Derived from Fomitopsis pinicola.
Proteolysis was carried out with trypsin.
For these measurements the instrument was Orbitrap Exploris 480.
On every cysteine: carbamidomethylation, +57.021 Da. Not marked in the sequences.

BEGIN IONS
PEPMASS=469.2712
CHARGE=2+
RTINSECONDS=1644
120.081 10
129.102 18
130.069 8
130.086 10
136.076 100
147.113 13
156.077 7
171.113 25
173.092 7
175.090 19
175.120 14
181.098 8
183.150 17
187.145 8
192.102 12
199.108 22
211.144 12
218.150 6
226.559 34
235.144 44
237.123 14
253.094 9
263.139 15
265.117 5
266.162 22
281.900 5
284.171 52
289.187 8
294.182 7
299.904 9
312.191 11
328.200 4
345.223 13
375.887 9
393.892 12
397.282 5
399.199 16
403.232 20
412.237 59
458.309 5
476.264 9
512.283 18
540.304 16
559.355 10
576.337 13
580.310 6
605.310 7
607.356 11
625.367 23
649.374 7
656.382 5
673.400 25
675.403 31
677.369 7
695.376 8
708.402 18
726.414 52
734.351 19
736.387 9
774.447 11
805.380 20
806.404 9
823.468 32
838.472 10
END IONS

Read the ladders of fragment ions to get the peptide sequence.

With a charge of 2+, the precursor at m/z 469.2712 amounts to 936.528 Da as a neutral molecule.

Beginning at water plus a proton (19.018), read the y ions from the C-terminus:
y1 147.113: +128.095 = K
y2 218.150: +71.037 = A
y3 289.187: +71.037 = A
y? 576.337: +287.150 = maybe M + R; order not shown
y? 675.403: +99.066 = V
y? 838.472: +163.069 = Y
From the end of the y ladder to the whole peptide (MH+): 99.06 = V

So far the sequence reads VYV(287.150 Da)AAK, with masses in place of the unread parts.

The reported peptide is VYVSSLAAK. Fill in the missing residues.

287.150: SSL, 287.148 by calculation
Peptide mass: 936.528 Da (calculated).

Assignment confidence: confident, 99%
Interpreted peaks:
mz,ion
147.113,y1
218.150,y2
289.187,y3
576.337,y6
675.403,y7
838.472,y8
263.139,b2
129.102,y1-H2O
130.086,y1-NH3
235.144,a2
136.076,imm(Y)
Probably co-isolated: IPTLIDHK, 2+, precursor 468.78. Ions: b2 211.144, y2 284.171, b3 312.191, y3 399.199, y4 512.283, y5 625.367, y6 726.414, y7 823.468